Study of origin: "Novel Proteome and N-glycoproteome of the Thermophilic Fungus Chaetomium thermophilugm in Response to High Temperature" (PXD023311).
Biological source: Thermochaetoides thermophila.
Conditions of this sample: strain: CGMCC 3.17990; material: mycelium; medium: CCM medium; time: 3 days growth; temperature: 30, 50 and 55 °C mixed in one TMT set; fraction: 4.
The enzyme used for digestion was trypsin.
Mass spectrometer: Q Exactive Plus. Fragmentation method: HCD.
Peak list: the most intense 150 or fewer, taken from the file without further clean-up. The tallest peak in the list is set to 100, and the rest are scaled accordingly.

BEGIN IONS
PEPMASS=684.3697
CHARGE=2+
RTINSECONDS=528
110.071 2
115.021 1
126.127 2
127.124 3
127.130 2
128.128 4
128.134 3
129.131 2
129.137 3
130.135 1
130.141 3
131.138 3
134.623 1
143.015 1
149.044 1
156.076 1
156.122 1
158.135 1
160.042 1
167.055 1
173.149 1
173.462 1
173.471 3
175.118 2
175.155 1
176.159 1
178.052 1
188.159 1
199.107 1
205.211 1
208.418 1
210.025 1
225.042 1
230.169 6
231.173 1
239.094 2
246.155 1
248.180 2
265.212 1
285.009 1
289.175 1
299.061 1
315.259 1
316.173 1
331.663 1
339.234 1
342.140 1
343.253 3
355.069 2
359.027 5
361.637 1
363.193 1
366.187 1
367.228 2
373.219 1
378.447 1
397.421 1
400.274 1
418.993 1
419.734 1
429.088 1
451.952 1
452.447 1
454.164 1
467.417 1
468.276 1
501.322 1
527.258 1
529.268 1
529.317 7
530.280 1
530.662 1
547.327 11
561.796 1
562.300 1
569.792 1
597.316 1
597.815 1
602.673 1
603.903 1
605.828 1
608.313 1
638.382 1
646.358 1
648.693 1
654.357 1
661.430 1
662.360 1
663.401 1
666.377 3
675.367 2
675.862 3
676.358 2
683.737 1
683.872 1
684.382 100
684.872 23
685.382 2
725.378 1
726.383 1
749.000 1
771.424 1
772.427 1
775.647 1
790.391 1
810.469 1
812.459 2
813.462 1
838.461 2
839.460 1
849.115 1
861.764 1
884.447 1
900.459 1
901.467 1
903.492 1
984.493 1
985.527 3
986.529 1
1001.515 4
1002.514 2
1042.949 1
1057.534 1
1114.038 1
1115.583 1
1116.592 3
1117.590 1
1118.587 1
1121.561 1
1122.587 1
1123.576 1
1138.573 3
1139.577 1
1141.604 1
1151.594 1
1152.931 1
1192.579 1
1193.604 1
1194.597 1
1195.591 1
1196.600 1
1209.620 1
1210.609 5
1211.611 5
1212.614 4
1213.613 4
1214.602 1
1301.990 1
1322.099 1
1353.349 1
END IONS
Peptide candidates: {"[TMT6plex]-HTEQIFHAR": "99%"}
Modified residues: a TMT 6/10/11-plex tag on the N-terminus; Formula: C58[13C]4H95N18[15N]O16; Theoretical neutral mass: 1366.7309 Da; Error: -4.4 ppm; Bonds covered: 8 of 8; Protein match: DMAP1-binding domain-containing protein (CTHT_0022200, G0S415); Taxon: Chaetomium thermophilum; Observed mass: 1366.725 Da
Identified fragments:
* 110.071 = imm(H)
* 126.127 = reporter ion
* 127.124 = reporter ion
* 127.130 = reporter ion
* 128.128 = reporter ion
* 128.134 = reporter ion
* 129.131 = reporter ion
* 129.137 = reporter ion
* 130.135 = reporter ion
* 130.141 = reporter ion
* 131.138 = reporter ion
* 175.118 = y1+
* 230.169 = whole tag
* 231.173 = whole tag isotope
* 246.155 = y2+
* 339.234 = a1+
* 363.193 = b4++
* 366.187 = y3-NH3+
* 367.228 = b1+
* 419.734 = b5++
* 468.276 = b2+
* 530.280 = y4+
* 561.796 = b7++
* 562.300 = b7++ isotope
* 597.316 = b3+
* 675.367 = prec-H2O++
* 675.862 = prec-NH3++
* 676.358 = prec-NH3++ isotope
* 725.378 = b4+
* 726.383 = b4+ isotope
* 771.424 = y6+
* 772.427 = y6+ isotope
* 810.469 = a5+
* 838.461 = b5+
* 839.460 = b5+ isotope
* 900.459 = y7+
* 901.467 = y7+ isotope
* 984.493 = y8-NH3+
* 985.527 = b6+
* 986.529 = b6+ isotope
* 1001.515 = y8+
* 1002.514 = y8+ isotope
* 1122.587 = b7+